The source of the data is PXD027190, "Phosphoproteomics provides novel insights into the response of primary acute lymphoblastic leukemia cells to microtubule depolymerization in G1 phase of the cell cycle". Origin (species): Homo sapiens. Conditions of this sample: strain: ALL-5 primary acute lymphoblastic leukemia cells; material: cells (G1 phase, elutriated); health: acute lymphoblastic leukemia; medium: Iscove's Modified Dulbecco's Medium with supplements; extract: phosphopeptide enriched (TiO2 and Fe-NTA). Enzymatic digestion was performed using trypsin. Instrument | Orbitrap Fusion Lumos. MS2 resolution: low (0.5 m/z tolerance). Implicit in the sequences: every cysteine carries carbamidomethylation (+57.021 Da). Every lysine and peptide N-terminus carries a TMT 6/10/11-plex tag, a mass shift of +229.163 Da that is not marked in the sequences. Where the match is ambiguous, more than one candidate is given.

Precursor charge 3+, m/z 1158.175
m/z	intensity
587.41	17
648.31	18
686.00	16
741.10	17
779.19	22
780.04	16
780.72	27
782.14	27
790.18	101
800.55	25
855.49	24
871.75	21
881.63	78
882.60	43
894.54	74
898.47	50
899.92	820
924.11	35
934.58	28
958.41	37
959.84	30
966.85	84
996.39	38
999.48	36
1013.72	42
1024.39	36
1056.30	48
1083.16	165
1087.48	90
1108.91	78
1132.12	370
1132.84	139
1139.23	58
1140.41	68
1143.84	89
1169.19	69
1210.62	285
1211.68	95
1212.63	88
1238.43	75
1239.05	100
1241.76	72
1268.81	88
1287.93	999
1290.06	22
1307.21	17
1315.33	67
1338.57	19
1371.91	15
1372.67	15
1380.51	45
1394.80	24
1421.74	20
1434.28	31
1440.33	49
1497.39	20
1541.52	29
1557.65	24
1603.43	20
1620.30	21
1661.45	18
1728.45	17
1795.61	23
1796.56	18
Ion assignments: 894.54: y7, 790.18: y13(2+), 966.85: y16(2+), 1132.12: y19(2+), 1287.93: y22(2+), 800.55: b5, 899.92: b6, 1210.62: b9, 1394.80: b11, 1087.48: y9-17, 1083.16: y19-98(2+), 881.63: b6-18, 1421.74: b24-98(2+), 1211.68: b9 M+1
Top candidate: DEPQTVPDVPSFGES(+79.97)PPLS(+79.97)PIDMDTQER (confidence 90%); or DEPQTVPDVPS(+79.97)FGESPPLS(+79.97)PIDMDTQER (confidence 5%)
Too few site-determining ions to place the modification firmly.
Chemical formula: C140[13C]4H225N34[15N]O58P2S
Explained intensity: 62%
Source protein: Transcription factor JunD (JUND, P17535)
Organism: Homo sapiens